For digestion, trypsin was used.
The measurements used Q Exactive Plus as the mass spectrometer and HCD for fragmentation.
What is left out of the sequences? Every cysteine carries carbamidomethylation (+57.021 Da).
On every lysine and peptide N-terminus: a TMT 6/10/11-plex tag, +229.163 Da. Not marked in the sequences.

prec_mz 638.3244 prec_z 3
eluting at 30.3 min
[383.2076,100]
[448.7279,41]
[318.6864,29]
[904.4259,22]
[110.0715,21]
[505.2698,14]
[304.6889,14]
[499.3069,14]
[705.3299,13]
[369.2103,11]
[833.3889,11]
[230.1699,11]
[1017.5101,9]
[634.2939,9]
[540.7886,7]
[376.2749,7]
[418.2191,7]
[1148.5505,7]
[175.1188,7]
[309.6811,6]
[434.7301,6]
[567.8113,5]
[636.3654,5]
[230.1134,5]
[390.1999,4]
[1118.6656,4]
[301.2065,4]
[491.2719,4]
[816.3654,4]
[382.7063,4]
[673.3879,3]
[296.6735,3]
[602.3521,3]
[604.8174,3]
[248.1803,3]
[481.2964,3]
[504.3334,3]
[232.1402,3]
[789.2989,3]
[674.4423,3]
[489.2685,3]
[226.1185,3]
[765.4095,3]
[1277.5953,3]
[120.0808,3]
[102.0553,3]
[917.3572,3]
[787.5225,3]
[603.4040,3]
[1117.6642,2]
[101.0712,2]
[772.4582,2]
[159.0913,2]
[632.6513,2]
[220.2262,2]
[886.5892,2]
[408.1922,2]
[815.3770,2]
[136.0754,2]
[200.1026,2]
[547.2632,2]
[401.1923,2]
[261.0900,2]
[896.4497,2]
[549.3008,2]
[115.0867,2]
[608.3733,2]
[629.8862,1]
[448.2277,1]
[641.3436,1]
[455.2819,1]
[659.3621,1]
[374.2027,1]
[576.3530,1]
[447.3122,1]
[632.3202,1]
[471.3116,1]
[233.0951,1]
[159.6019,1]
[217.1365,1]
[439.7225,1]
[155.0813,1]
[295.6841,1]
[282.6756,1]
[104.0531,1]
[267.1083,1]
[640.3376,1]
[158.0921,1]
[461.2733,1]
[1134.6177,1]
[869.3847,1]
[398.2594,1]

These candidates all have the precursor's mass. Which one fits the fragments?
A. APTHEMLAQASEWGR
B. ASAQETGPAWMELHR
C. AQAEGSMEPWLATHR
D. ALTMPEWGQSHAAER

Option A: APTHEMLAQASEWGR.

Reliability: 99%
Interpreted peaks:
- 101.0712: imm Q
- 102.0553: imm E
- 104.0531: imm M
- 110.0715: imm H
- 158.0921: y1-17
- 159.0913: imm W
- 175.1188: y1
- 200.1026: int. AQ
- 230.1699: tag ion
- 232.1402: y2
- 233.0951: int. EM-28
- 261.0900: int. EM
- 267.1083: int. HE
- 301.2065: b1
- 309.6811: b4-18(2+)
- 318.6864: b4(2+)
- 374.2027: b5-18(2+)
- 383.2076: b5(2+)
- 398.2594: b2
- 401.1923: y3-17
- 408.1922: y7-18(2+)
- 418.2191: y3
- 439.7225: b6-18(2+)
- 448.7279: b6(2+)
- 471.3116: a3
- 481.2964: b3-18
- 499.3069: b3
- 505.2698: b7(2+)
- 540.7886: b8(2+)
- 547.2632: y4
- 604.8174: b9(2+)
- 608.3733: a4
- 632.3202: precursor-18(3+)
- 632.6513: precursor-17(3+)
- 634.2939: y5
- 636.3654: b4
- 640.3376: b10(2+)
- 705.3299: y6
- 765.4095: b5
- 815.3770: y7-18
- 816.3654: y7-17
- 833.3889: y7
- 896.4497: b6
- 904.4259: y8
- 1017.5101: y9
- 1148.5505: y10
- 1277.5953: y11